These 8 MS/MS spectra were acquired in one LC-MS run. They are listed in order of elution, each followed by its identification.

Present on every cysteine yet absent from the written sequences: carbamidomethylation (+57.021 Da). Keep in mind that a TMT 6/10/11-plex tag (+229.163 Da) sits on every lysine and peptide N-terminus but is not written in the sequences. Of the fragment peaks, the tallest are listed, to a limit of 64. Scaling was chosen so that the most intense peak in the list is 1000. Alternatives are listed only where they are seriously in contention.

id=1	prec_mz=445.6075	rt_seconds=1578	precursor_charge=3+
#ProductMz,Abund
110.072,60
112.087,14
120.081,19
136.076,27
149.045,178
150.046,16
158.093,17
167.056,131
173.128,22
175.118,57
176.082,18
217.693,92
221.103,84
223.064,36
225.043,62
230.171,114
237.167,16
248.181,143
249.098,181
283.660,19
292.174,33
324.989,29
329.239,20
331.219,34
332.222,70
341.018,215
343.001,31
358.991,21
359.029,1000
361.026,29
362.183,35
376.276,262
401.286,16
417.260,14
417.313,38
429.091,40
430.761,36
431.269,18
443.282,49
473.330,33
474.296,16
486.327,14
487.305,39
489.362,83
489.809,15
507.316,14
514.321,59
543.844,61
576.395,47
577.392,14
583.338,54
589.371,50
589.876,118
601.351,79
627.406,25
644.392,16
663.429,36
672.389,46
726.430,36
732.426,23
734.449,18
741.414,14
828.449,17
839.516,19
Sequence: VNASASSLK
Conf.: 99%
Other candidates: none
Share of listed intensity explained: 21%
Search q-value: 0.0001
Organism: Rattus norvegicus
Identified fragments:
376.276,y1
489.362,y2
576.395,y3
663.429,y4
329.239,b1
443.282,b2
514.321,b3
601.351,b4
672.389,b5
583.338,b4-H2O
741.414,b6-H2O
828.449,b7-H2O
486.327,a3
644.392,a5
230.171,intact tag

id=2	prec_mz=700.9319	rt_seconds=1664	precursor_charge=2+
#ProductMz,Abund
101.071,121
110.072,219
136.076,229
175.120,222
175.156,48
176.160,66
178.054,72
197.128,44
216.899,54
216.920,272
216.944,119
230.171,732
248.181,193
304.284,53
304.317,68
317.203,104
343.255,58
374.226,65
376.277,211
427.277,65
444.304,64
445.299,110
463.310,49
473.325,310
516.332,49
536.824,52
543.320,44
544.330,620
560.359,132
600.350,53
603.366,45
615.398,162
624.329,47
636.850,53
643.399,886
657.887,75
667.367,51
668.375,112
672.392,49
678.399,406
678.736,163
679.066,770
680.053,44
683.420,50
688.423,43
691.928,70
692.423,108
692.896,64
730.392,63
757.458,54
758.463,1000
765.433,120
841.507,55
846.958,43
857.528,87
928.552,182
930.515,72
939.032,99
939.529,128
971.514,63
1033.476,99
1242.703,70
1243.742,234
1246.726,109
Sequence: SGVAVPTSPK
Conf.: 99%
Other candidates: none
Share of listed intensity explained: 46%
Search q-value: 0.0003
Organism: Rattus norvegicus
Identified fragments:
376.277,y1
473.325,y2
560.359,y3
758.463,y5
857.528,y6
928.552,y7
317.203,b1
374.226,b2
544.330,b4
643.399,b5
841.507,b7
445.299,a3
516.332,a4
691.928,prec-H2O^2
692.423,prec-NH3^2
230.171,intact tag

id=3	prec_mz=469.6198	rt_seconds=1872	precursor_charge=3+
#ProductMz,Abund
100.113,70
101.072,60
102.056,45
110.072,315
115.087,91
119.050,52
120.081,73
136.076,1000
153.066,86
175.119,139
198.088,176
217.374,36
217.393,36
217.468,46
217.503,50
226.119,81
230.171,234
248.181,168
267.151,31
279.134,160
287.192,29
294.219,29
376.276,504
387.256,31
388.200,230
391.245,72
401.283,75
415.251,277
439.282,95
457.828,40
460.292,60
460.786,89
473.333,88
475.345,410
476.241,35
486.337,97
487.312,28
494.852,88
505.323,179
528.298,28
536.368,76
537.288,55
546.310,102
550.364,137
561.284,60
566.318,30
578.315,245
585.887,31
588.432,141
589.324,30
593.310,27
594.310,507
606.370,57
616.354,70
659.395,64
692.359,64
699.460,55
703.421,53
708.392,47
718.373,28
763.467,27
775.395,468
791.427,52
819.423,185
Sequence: YSGGPQIVK
Conf.: 99%
Other candidates: none
Share of listed intensity explained: 40%
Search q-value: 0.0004
Identified fragments:
376.276,y1
475.345,y2
588.432,y3
537.288,b3
594.310,b4
819.423,b6
699.460,y4-NH3
566.318,a4
791.427,a6
101.072,imm(Q)
136.076,imm(Y)
230.171,intact tag

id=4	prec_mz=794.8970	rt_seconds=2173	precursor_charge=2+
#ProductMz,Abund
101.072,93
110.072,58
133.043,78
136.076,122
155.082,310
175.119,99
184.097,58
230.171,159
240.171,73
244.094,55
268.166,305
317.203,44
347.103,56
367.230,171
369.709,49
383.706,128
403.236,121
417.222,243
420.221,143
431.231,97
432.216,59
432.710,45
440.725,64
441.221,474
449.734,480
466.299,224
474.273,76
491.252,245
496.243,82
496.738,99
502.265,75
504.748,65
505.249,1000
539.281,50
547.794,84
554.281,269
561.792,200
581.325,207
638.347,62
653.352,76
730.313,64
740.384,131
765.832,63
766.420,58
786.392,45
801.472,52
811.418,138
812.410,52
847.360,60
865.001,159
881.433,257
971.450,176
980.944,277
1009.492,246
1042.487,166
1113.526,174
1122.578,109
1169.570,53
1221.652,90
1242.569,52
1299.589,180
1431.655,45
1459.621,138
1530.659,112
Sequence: SLAENYFDSTGR
Conf.: 90%
Other candidates: none
Share of listed intensity explained: 7%
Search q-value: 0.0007
Organism: Rattus norvegicus
Identified fragments:
175.119,y1
420.221,y4
317.203,b1
1169.570,b8
786.392,prec-NH3^2
136.076,imm(Y)
230.171,intact tag

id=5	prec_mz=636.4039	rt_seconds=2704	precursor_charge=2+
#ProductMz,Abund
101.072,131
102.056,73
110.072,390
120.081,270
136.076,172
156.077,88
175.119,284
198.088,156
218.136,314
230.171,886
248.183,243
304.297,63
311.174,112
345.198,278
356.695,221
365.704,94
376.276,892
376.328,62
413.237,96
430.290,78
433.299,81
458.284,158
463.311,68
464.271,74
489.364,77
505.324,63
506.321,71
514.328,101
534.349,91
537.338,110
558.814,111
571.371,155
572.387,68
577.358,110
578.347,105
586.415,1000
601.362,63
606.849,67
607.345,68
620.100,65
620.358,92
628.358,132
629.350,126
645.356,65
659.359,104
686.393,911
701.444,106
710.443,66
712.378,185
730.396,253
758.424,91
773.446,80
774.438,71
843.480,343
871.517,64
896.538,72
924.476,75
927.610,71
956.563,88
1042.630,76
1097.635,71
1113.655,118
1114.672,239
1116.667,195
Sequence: DLLDPIK
Conf.: 95%
Other candidates: none
Share of listed intensity explained: 41%
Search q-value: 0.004
Organism: Rattus norvegicus
Identified fragments:
376.276,y1
489.364,y2
586.415,y3
701.444,y4
927.610,y6
345.198,b1
458.284,b2
571.371,b3
686.393,b4
896.538,b6
430.290,a2
230.171,intact tag

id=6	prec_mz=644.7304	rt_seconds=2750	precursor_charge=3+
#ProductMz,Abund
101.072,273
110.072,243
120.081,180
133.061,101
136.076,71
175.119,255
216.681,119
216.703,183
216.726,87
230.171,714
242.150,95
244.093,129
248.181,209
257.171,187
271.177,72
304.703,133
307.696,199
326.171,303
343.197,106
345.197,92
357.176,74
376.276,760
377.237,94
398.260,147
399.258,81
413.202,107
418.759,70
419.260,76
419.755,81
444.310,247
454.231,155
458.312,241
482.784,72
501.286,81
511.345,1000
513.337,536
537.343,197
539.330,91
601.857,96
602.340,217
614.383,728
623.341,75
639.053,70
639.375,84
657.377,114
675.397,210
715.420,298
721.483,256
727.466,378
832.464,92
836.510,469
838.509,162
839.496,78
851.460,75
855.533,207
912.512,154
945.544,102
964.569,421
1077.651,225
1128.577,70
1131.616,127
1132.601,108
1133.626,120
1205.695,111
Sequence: PALPLDQLQITHK
Conf.: 99%
Other candidates: none
Share of listed intensity explained: 62%
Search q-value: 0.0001
Organism: Rattus norvegicus
Identified fragments:
376.276,y1
513.337,y2
257.171,y2^2
614.383,y3
307.696,y3^2
727.466,y4
855.533,y5
398.260,b2
511.345,b3
721.483,b5
836.510,b6
964.569,b7
1077.651,b8
838.509,y5-NH3
419.260,y5-H2O^2
419.755,y5-NH3^2
639.053,prec-NH3^3
242.150,int. QL
244.093,int. DQ
326.171,int. PLD
343.197,int. QIT
357.176,int. LDQ
454.231,int. PLDQ
101.072,imm(Q)
110.072,imm(H)
230.171,intact tag

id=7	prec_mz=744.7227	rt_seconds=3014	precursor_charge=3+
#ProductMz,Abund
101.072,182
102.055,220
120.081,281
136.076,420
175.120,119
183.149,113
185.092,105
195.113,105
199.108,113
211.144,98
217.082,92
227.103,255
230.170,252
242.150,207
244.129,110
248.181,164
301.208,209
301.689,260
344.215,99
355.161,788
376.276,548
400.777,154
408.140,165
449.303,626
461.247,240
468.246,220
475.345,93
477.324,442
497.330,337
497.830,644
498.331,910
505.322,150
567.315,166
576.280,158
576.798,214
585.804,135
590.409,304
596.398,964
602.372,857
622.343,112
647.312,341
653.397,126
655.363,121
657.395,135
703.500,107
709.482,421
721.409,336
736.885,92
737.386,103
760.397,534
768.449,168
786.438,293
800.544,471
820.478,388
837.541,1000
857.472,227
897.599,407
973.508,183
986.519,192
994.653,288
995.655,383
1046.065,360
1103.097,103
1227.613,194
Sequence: WLQEAETTANVLADASQR
Conf.: 90%
Other candidates: none
Share of listed intensity explained: 17%
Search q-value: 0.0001
Organism: Rattus norvegicus
Identified fragments:
175.120,y1
461.247,y4
576.280,y5
647.312,y6
760.397,y7
973.508,y9
657.395,b3
786.438,b4
857.472,b5
986.519,b6
101.072,imm(Q)
102.055,imm(E)
230.170,intact tag

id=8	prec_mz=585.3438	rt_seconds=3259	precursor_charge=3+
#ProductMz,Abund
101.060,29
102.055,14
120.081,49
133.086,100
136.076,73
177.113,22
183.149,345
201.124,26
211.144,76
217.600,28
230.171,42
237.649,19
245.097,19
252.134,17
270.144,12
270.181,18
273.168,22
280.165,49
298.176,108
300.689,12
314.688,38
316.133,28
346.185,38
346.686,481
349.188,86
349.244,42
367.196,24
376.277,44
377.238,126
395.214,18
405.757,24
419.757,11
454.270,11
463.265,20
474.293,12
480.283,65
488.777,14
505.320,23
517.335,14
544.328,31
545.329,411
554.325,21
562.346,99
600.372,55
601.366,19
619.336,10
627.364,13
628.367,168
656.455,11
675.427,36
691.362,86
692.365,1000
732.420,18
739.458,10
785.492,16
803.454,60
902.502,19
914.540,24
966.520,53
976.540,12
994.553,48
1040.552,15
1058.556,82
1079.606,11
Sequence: M(ox)ELLAYLLGEK
Conf.: 90%
Other candidates: none
Share of listed intensity explained: 12%
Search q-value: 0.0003
Organism: Rattus norvegicus
Identified fragments:
376.277,y1
505.320,y2
562.346,y3
675.427,y4
619.336,b3
732.420,b4
803.454,b5
966.520,b6
1079.606,b7
544.328,y3-H2O
739.458,b5-CH4SO
102.055,imm(E)
136.076,imm(Y)
230.171,intact tag

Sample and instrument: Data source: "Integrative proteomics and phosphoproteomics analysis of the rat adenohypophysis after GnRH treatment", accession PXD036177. This one is from Rattus norvegicus. Experimental condition: material: adenohypophysis; multiplexed conditions: negative control and GnRH (gonadorelin) treated. For digestion, trypsin was used. Peptides were fragmented with HCD and the spectra were recorded on Q Exactive HF.